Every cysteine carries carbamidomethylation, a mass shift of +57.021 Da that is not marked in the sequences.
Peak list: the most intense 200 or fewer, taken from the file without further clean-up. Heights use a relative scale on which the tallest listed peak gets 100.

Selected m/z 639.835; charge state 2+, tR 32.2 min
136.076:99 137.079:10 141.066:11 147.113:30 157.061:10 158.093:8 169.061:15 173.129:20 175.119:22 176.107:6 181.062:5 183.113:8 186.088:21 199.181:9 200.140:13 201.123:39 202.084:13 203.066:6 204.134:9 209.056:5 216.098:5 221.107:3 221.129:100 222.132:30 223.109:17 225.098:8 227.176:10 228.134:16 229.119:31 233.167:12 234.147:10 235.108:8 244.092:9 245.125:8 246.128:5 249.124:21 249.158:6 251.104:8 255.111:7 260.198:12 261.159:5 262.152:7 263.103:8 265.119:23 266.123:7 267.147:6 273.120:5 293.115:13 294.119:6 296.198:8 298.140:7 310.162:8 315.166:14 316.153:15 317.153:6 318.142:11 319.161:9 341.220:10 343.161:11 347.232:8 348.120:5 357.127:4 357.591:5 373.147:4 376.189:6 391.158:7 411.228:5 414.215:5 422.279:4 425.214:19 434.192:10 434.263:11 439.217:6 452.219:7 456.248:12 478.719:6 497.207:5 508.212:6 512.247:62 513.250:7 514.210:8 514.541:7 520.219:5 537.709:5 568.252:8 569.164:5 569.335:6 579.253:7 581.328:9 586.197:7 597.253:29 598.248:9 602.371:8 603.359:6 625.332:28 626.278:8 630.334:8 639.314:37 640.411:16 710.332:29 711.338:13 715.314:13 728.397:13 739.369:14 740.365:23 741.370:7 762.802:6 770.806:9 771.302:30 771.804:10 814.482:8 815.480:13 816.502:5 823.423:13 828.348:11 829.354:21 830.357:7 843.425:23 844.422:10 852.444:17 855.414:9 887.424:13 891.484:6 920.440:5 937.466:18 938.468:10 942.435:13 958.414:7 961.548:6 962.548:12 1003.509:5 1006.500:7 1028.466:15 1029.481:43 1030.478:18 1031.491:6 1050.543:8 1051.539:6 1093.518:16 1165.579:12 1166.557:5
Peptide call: IDINIIYDDGK
Reliability: 0.99
Modified residues: none
Formula: C57H91N13O20
Calculated mass: 1277.6503 Da
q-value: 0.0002
Neutral mass: 1277.655 Da
Peak identities: 136.076 = Y immonium, 137.079 = Y immonium M+1, 147.113 = y(1), 201.123 = a(2), 204.134 = y(2), 229.119 = b(2), 319.161 = y(3), 341.220 = internal INI, 343.161 = internal DIN, 434.192 = y(4), 439.217 = b(4)-NH3, 456.248 = b(4), 569.335 = b(5), 597.253 = y(5), 710.332 = y(6), 711.338 = y(6) M+1, 823.423 = y(7), 920.440 = y(8)-NH3, 937.466 = y(8), 938.468 = y(8) M+1, 1050.543 = y(9), 1051.539 = y(9) M+1, 1165.579 = y(10)
Likely also present: ANSYDFFSISK/2 at m/z 639.80, with 186.088 = b(2), 234.147 = y(2), 273.120 = b(3), 347.232 = y(3), 434.263 = y(4), 581.328 = y(5), 728.397 = y(6), 843.425 = y(7), 1093.518 = y(9)

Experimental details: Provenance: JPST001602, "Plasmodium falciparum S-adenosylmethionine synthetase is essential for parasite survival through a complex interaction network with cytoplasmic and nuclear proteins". Recorded for this sample: organism: Plasmodium falciparum; strain: NF54; extract: streptavidin pull-down of biotinylated proteins; method: nanoLC-MS/MS Orbitrap Exploris 480 DDA positive mode. Proteins were digested with trypsin. Tandem mass spectra were obtained by HCD.